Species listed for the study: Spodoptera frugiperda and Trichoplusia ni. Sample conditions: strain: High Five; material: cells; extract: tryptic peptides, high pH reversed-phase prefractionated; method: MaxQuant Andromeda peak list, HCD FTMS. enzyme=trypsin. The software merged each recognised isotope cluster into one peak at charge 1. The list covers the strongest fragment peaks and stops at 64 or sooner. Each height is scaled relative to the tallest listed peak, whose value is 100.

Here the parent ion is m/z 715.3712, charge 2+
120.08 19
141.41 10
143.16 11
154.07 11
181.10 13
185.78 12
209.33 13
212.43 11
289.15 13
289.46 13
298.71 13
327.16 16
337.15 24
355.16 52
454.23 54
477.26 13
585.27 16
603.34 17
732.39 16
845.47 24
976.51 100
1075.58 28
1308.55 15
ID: GN(-nh3)SIVMLESLDRI, probability 0.35 / other, probability 0.65
Peaks accounted for:
327.16 → a4
337.15 → b4-H2O
355.16 → b4
454.23 → b5
585.27 → b6
603.34 → y5
732.39 → y6
845.47 → y7
976.51 → y8
1075.58 → y9